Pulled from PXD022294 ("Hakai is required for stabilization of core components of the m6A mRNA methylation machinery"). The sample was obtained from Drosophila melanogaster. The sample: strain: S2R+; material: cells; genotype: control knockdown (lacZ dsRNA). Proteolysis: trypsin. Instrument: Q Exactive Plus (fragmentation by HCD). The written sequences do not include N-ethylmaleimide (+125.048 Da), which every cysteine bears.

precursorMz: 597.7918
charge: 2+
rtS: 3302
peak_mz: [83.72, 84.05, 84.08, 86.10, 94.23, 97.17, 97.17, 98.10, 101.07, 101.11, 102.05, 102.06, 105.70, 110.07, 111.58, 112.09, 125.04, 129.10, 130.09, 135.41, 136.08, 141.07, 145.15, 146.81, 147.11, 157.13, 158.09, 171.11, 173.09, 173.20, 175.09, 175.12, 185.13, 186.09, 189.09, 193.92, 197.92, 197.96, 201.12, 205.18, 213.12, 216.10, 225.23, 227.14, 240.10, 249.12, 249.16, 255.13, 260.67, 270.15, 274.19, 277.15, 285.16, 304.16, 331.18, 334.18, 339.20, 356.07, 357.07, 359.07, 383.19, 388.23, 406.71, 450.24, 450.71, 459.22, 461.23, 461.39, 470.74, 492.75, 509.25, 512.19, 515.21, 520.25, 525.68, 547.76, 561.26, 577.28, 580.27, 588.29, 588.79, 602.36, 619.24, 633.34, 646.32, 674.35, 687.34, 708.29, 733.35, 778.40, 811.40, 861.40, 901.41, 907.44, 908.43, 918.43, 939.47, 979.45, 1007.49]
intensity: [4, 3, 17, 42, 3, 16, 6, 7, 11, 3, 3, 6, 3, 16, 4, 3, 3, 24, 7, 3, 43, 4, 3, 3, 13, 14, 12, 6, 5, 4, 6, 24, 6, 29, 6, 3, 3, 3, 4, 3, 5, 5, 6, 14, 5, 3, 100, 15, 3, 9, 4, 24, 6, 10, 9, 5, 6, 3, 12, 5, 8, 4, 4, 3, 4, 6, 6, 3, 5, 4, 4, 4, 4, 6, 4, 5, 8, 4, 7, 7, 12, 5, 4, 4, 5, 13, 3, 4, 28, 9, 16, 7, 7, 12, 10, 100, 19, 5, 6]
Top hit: YIGQSEENVR - 99%
Molecular formula: C50H79N15O19 | Theoretical neutral mass: 1193.5677 Da | Share of listed intensity explained: 49% | Backbone bonds with an ion: 7 of 9 | Protein: Peroxisomal ATPase PEX1 (Pex1, Q9Y090) | Location: 794-803 | Taxon: Drosophila melanogaster | Order not shown by the fragments: Y1-I2
What each peak is: {"immonium E-H2O": 84.05, "immonium L/I": 86.10, "immonium Q": 101.07, "immonium E": 102.06, "immonium R-NH3": 112.09, "immonium Y": 136.08, "y1-NH3": 158.09, "internal IG": 171.11, "y1": 175.12, "internal GQ": 186.09, "internal QS": 216.10, "a2": 249.16, "y2": 274.19, "b2": 277.15, "b3": 334.18, "y3": 388.23, "y8-H2O^2+": 450.71, "p-H2O^2+": 588.79, "y5": 646.32, "y6": 733.35, "y7": 861.40, "y8-NH3": 901.41, "y8": 918.43}